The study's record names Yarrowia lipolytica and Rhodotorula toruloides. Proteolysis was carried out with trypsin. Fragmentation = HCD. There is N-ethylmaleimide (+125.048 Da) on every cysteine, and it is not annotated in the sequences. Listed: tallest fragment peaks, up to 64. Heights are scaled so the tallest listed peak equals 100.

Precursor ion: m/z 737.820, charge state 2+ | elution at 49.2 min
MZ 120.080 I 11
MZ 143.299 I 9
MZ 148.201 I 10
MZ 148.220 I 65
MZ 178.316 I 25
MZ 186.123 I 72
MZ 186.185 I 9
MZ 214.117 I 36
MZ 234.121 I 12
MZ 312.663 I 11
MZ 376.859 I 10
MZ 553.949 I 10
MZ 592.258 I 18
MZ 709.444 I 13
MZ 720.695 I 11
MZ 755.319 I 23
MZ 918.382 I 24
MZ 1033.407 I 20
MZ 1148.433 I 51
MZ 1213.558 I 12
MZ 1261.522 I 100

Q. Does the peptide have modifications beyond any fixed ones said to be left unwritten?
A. No modifications to list.

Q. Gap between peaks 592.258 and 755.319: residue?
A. The gap amounts to 163.061; the matching residue is tyrosine (Y) at residue mass 163.063.

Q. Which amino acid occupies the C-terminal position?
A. Lysine (K)

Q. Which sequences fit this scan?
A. NVLDDYYGGDESK (near certain)

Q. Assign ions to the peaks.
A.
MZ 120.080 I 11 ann unassigned
MZ 143.299 I 9 ann unassigned
MZ 148.201 I 10 ann unassigned
MZ 148.220 I 65 ann unassigned
MZ 178.316 I 25 ann unassigned
MZ 186.123 I 72 ann a2
MZ 186.185 I 9 ann unassigned
MZ 214.117 I 36 ann b2
MZ 234.121 I 12 ann unassigned
MZ 312.663 I 11 ann unassigned
MZ 376.859 I 10 ann unassigned
MZ 553.949 I 10 ann unassigned
MZ 592.258 I 18 ann y6
MZ 709.444 I 13 ann unassigned
MZ 720.695 I 11 ann unassigned
MZ 755.319 I 23 ann y7
MZ 918.382 I 24 ann y8
MZ 1033.407 I 20 ann y9
MZ 1148.433 I 51 ann y10
MZ 1213.558 I 12 ann unassigned
MZ 1261.522 I 100 ann y11

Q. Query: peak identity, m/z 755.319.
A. The peak at m/z 755.319 is y7: the last 7 residues (YGGDESK), charge 1+.

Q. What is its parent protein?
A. BY PROTMAP: gi|342319354|gb|EGU11303.1| Fatty acid synthase [Rhodotorula glutinis ATCC 204091] (FGENESH: predicted gene_1.266, A0A0K3C7H0, Rhodotorula toruloides), residues 1174 to 1186 (shared; other genes: 2).